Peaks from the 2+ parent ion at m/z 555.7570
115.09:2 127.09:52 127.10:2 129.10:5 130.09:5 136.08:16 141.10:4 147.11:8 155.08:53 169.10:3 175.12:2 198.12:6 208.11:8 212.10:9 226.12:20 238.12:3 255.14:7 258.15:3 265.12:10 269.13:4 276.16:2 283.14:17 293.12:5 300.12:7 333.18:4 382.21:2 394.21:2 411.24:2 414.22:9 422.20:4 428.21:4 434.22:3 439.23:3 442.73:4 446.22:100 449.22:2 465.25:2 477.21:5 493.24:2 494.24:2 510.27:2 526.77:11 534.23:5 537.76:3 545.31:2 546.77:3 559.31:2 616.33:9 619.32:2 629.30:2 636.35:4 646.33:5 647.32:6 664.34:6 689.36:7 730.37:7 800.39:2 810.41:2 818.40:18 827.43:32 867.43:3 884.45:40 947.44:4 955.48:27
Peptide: YEEGSLQER
Certainty: 90%
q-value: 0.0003
Protein's organism: Homo sapiens
Measured neutral mass: 1109.499 Da
Residues whose order the peaks leave open: G4-S5, L6-E8
Marked peaks: 175.12 -> y1 | 545.31 -> y4 | 689.36 -> y6 | 818.40 -> y7 | 947.44 -> y8 | 293.12 -> b2 | 800.39 -> y7-H2O | 265.12 -> a2 | 136.08 -> imm. Y

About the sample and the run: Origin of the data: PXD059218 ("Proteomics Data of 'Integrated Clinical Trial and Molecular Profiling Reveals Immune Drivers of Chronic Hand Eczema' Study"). The origin of the sample is Homo sapiens. This study profiled chronic hand eczema patients and ran a placebo-controlled trial of dupilumab over 16 weeks. Shotgun proteomics was done on lesional skin biopsies at baseline and week 16, and on serum from patients and healthy donors. Experimental condition: material: skin. For digestion, trypsin was used. Fragment spectra were generated by HCD and measured on Orbitrap Exploris 480.